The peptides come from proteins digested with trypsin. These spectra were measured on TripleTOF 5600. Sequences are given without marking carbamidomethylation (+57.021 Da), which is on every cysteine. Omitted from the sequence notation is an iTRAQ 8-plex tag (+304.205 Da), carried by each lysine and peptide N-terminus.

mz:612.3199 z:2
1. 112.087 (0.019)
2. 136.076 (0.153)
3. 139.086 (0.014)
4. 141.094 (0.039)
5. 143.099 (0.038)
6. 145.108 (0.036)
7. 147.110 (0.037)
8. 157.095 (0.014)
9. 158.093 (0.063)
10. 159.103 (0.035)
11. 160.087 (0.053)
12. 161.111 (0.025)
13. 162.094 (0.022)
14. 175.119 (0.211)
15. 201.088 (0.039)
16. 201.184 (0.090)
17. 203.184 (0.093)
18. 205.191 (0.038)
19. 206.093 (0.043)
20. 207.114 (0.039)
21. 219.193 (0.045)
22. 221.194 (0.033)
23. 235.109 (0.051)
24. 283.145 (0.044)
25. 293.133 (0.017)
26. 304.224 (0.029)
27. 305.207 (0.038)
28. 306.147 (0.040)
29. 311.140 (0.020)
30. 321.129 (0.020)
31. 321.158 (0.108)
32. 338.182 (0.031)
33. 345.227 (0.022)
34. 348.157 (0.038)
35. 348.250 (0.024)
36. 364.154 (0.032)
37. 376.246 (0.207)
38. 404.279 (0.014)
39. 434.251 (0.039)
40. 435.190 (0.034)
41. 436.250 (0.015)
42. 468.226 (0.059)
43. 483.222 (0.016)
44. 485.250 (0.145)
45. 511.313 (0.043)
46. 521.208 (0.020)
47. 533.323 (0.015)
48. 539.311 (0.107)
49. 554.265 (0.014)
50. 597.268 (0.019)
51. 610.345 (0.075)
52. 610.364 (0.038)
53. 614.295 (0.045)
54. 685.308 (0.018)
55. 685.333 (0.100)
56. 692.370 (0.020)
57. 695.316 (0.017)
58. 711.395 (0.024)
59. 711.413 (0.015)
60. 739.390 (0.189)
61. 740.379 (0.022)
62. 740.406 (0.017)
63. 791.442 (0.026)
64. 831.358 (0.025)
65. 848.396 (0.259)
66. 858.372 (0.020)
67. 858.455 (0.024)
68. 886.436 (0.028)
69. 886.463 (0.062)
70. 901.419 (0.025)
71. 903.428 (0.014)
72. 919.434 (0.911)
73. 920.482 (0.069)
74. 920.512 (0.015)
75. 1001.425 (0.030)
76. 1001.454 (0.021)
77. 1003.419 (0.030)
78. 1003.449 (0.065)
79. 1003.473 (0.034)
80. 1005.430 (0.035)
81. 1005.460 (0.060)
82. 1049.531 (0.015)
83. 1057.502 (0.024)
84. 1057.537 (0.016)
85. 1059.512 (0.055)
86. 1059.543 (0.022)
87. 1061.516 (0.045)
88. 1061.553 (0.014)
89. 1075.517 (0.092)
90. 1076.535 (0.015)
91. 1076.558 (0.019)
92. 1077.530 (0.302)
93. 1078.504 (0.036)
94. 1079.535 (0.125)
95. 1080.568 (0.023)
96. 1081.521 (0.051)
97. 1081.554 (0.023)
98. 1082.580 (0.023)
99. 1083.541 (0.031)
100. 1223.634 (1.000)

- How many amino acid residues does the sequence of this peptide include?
  A total of 7 residues.

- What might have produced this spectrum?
  1. AYAEFYR	0.99

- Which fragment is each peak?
  m/z 112.087: R-NH3 immonium
m/z 136.076: Y immonium
m/z 158.093: y1-NH3
m/z 175.119: y1
m/z 321.158: y2-NH3
m/z 338.182: y2
m/z 348.157: int. AEF
m/z 348.250: a1
m/z 376.246: b1
m/z 468.226: y3-NH3
m/z 485.250: y3
m/z 511.313: a2
m/z 539.311: b2
m/z 597.268: y4-NH3
m/z 610.345: b3
m/z 614.295: y4
m/z 685.333: y5
m/z 711.395: a4
m/z 739.390: b4
m/z 831.358: y6-NH3
m/z 848.396: y6
m/z 886.463: b5
m/z 1049.531: b6
m/z 1223.634: precursor

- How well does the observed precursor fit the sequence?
  The calculated m/z comes out at 612.3217, for an error of -3.0 ppm.

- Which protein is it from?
  Cytochrome c oxidase subunit 6C (Cox6c, Q9CPQ1), residues 49 to 55.